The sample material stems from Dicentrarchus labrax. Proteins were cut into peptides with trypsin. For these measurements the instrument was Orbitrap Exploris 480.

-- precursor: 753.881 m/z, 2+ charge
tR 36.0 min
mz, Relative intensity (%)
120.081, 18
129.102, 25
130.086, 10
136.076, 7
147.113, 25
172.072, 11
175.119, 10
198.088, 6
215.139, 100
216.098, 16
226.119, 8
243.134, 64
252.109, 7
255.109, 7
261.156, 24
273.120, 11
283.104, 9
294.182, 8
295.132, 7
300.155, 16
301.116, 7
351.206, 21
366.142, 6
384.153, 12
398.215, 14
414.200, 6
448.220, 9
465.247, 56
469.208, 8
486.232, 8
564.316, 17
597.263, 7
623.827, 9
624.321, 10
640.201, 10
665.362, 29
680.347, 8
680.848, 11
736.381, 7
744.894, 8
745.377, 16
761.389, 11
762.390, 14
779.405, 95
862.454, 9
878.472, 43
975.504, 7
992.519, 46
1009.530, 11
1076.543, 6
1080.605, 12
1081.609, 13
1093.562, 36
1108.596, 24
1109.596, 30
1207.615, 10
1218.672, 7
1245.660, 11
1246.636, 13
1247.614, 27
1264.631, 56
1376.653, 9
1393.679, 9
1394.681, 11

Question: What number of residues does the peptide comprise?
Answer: Its length is 14 residues.

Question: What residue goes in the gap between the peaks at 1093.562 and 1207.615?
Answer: Subtraction gives 114.053, which matches the residue mass of asparagine (N) (114.043).

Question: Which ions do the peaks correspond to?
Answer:
* 147.113 = y1 +K
* 294.182 = y2 +F
* 351.206 = y3 +G
* 465.247 = y4 +N
* 564.316 = y5 +V
* 665.362 = y6 +T
* 779.405 = y7 +N
* 878.472 = y8 +V
* 992.519 = y9 +N
* 1093.562 = y10 +T
* 1207.615 = y11 +N
* 1264.631 = y12 +G
* 1393.679 = y13 +E
* 243.134 = b2 +IE
* 300.155 = b3 +G
* 414.200 = b4 +N
* 129.102 = y1-H2O
* 130.086 = y1-NH3
* 448.220 = y4-NH3
* 761.389 = y7-H2O
* 762.390 = y7-NH3
* 975.504 = y9-NH3
* 1076.543 = y10-NH3
* 1246.636 = y12-H2O
* 1247.614 = y12-NH3
* 1376.653 = y13-NH3
* 215.139 = a2
* 745.377 = prec-NH3++
* 172.072 = GN internal
* 198.088 = NT-H2O internal
* 216.098 = NT internal
* 255.109 = GNT-H2O internal
* 273.120 = GNT internal
* 283.104 = EGN-H2O internal
* 301.116 = EGN internal
* 120.081 = immonium F
* 1394.681 = y13 isotope

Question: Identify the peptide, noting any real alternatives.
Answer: IEGNTNVNTVNGFK
P(correct): 99%

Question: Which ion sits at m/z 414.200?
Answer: m/z 414.200 represents b4, namely the first 4 residues (IEGN), charge 1+.

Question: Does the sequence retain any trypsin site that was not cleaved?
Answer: It has none.